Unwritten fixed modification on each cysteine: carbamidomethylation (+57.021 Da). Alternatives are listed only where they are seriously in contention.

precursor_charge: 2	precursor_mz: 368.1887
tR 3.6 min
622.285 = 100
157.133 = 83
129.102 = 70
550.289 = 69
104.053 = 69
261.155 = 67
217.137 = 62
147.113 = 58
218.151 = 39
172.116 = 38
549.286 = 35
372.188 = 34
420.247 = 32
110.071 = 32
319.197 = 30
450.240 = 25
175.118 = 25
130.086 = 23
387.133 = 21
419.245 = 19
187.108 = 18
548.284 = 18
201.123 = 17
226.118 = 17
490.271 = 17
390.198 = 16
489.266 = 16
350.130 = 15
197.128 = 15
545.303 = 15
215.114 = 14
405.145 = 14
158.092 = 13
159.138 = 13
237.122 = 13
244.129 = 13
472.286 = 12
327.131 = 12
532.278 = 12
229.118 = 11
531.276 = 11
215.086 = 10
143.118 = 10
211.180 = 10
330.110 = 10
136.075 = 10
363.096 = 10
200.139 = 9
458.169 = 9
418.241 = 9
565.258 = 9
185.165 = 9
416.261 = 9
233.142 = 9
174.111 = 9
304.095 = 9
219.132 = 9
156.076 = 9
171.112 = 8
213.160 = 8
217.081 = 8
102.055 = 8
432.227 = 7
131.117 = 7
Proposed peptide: IGDMTAK
How sure: 0.99
Alternative assignments: none in contention
PTMs: none
Molecular formula: C30H54N8O11S
Calculated monoisotopic mass: 734.3633 Da
Error: -0.6 ppm
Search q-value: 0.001
Neutral mass: 734.363 Da
Fragment annotation: 104.053: imm(M), 129.102: y1-H2O, 130.086: y1-NH3, 143.118: a2, 147.113: y1, 171.112: b2, 200.139: y2-H2O, 201.123: y2-NH3, 218.151: y2, 304.095: int(GDM), 319.197: y3, 405.145: int(GDMT), 432.227: y4-H2O, 450.240: y4, 565.258: y5, 622.285: y6

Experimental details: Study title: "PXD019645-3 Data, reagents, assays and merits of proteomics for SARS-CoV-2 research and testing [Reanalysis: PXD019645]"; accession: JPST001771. Sample conditions: material: cells. Digest: trypsin. Instrument used: Orbitrap Fusion Lumos.